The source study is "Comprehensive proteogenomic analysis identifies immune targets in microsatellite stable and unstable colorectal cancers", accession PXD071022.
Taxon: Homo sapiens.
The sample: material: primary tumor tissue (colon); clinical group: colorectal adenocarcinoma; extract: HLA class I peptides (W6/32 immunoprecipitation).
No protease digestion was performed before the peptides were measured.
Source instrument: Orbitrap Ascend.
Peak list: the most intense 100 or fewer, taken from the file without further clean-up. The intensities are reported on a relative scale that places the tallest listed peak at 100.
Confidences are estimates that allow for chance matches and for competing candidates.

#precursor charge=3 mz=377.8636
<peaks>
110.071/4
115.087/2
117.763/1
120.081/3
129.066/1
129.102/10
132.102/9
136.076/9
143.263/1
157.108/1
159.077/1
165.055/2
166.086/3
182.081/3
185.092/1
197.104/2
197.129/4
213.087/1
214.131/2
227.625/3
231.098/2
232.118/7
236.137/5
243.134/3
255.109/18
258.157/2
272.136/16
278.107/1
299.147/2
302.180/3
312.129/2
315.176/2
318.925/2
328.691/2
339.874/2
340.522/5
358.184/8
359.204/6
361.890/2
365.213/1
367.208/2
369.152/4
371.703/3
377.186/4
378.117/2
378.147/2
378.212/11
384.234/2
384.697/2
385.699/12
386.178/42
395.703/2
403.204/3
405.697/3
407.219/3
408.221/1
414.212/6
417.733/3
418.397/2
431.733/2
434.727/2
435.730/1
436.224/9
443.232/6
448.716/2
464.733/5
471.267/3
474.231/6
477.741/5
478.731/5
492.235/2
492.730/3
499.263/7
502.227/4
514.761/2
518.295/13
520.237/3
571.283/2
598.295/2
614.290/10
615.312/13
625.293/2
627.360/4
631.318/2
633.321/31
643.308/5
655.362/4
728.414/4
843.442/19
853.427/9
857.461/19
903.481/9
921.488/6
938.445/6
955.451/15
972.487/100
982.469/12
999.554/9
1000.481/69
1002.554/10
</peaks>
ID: DRNIDRTEL
Assignment confidence: 99%
PTMs: none | Calculated monoisotopic mass: 1130.5680 Da | Share of listed intensity explained: 57% | Bond coverage: 7 of 8 | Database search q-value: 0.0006 | Source protein: Collagen alpha-3(VI) chain (COL6A3, P12111) | Taxon: Homo sapiens | Observed mass: 1130.569 Da
Fragment ions:
132.102 y1
213.087 internal TE-H2O
231.098 internal TE
243.134 y2-H2O
255.109 b2-NH3
258.157 internal RT
272.136 b2
358.184 a3
369.152 b3-NH3
384.234 internal RNI
385.699 b6 2+
386.178 b3
436.224 b7 2+
471.267 a4
492.235 b8-NH3 2+
499.263 b4
502.227 internal DRTE
518.295 y4
614.290 b5
615.312 y5-H2O
633.321 y5
853.427 b7-H2O
972.487 a8
982.469 b8-H2O
1000.481 b8